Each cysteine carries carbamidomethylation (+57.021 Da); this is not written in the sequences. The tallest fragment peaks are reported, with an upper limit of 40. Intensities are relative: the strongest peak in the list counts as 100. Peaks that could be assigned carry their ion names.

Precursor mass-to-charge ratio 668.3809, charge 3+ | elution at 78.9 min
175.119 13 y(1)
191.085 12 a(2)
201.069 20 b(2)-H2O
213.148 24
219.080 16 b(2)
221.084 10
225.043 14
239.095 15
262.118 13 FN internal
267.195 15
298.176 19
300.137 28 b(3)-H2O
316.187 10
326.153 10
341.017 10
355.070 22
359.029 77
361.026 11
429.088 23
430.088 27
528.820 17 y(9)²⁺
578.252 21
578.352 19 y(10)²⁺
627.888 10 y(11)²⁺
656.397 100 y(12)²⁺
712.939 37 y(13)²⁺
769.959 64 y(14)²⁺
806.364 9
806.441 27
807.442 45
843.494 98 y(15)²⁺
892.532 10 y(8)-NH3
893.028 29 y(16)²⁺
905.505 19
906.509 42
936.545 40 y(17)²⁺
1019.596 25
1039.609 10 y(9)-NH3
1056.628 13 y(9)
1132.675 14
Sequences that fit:
- MSVFNLGVVFGPTLLRPR (confidence 99%)
Chemical formula: C93H151N25O22S
Precursor error: +1.1 ppm
Bond coverage: 10 of 17
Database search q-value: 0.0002
Protein: Rho GTPase-activating protein Graf (Graf, X2JDY8)
Location: 544-561
Taxon: Drosophila melanogaster
Observed mass: 2002.121 Da

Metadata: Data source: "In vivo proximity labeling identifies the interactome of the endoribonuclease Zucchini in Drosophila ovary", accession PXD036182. Source species: Drosophila melanogaster. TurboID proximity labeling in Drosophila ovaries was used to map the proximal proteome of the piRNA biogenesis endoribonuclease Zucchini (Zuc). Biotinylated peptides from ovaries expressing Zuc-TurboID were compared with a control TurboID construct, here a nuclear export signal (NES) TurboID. The sample: material: ovary; extract: streptavidin-enriched biotinylated peptides. Protease used: trypsin. Mass spectrometer Orbitrap Eclipse, fragmentation HCD.